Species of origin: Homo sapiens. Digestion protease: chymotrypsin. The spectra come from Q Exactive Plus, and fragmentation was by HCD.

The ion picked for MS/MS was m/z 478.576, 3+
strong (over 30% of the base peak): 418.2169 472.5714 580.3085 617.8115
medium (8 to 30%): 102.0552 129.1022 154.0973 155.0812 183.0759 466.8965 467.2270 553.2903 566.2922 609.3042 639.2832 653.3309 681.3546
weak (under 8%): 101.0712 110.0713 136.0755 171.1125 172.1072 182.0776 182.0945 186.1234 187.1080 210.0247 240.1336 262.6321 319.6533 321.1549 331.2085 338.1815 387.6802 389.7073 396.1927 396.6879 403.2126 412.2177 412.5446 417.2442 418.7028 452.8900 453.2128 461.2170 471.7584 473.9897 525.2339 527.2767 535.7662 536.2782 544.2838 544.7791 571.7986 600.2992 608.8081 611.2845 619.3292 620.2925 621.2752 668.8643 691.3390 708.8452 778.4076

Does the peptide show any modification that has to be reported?
No reportable modification.

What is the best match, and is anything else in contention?
QAEGRNPTLERY
Confidence in the match: 0.99

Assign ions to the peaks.
a1 at 101.0712 | immonium E at 102.0552 | immonium Y at 136.0755 | a2 at 172.1072 | b2-H2O at 182.0945 | b2-NH3 at 183.0759 | b5-H2O^2 at 262.6321 | b6-H2O^2 at 319.6533 | y2-NH3 at 321.1549 | y2 at 338.1815 | y6^2 at 389.7073 | b8-H2O^2 at 418.7028 | y3 at 467.2270 | parent-H2O^3 at 472.5714 | y9-H2O^2 at 544.2838 | y9-NH3^2 at 544.7791 | y9^2 at 553.2903 | y4 at 580.3085 | y10-H2O^2 at 608.8081 | y10-NH3^2 at 609.3042 | y10^2 at 617.8115 | b6-NH3 at 639.2832 | y11^2 at 653.3309 | y5 at 681.3546 | y6 at 778.4076

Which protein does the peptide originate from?
Neurochondrin (NCDN, Q9UBB6), residues 28 to 39.